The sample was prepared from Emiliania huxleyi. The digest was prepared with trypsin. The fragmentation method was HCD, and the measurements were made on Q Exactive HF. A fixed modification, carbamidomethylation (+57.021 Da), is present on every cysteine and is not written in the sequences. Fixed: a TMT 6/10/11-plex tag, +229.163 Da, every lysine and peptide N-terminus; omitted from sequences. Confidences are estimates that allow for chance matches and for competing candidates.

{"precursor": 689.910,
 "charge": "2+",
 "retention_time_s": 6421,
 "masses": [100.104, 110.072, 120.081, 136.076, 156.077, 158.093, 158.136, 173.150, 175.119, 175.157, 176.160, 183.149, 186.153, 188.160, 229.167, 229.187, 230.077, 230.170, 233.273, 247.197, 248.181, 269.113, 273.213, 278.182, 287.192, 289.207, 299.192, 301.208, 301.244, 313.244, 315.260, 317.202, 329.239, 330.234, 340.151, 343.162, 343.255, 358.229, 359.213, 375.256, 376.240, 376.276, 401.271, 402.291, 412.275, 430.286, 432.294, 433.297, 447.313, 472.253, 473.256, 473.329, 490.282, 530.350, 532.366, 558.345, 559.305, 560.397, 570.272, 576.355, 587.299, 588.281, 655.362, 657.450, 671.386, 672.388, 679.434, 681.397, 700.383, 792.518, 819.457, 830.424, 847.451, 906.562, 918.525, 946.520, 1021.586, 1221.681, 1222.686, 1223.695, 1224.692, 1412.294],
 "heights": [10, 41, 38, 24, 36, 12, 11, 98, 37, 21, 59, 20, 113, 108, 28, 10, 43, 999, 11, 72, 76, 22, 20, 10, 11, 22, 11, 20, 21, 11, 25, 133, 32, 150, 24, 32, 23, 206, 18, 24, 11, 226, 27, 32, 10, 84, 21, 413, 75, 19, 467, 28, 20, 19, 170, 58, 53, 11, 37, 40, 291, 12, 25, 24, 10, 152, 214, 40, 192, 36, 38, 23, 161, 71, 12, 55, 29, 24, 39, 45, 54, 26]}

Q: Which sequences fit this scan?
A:
1. QDNIFVGK (high)

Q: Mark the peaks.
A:
ion	m/z
immonium F	120.08
int. DN	230.08
cleaved tag	230.17
a1	330.23
int. DNI	343.16
b1	358.23
y1	376.28
y2	433.30
b2	473.26
y3	532.37
a3	559.31
b3-NH3	570.27
b3	587.30
a4	672.39
y4	679.43
prec-NH3^2+	681.40
b4	700.38
y5	792.52
a5	819.46
b5-NH3	830.42
b5	847.45
y6	906.56
a6	918.53
b6	946.52
y7	1021.59

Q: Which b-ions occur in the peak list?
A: b1, b2, b3, b4, b5 and b6.